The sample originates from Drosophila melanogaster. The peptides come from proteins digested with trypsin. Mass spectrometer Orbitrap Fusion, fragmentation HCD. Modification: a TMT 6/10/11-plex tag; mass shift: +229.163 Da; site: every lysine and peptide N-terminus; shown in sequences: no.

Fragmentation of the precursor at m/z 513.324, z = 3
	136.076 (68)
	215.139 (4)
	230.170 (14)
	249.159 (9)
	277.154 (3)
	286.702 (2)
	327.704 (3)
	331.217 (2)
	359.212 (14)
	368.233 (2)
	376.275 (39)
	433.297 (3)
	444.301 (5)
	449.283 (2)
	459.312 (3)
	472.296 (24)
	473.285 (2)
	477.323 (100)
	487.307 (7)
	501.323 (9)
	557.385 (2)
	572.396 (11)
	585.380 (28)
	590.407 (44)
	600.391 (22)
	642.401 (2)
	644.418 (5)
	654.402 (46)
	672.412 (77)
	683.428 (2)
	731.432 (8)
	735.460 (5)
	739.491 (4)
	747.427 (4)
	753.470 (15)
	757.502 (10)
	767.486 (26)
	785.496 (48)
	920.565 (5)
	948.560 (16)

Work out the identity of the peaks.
[(136.076, "immonium Y"), (215.139, "int. LT"), (230.170, "tag ion"), (249.159, "int. LY-CO"), (277.154, "int. LY"), (286.702, "y3-H2O^2"), (331.217, "a1"), (359.212, "b1"), (368.233, "y4-H2O^2"), (376.275, "y1"), (444.301, "a2"), (459.312, "y2-H2O"), (472.296, "b2"), (477.323, "y2"), (557.385, "a3"), (572.396, "y3-H2O"), (585.380, "b3"), (590.407, "y3"), (644.418, "a4"), (654.402, "b4-H2O"), (672.412, "b4"), (735.460, "y4-H2O"), (753.470, "y4"), (757.502, "a5"), (767.486, "b5-H2O"), (785.496, "b5"), (920.565, "a6"), (948.560, "b6")]

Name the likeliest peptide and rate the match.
{"EILSLYLTK": 0.99}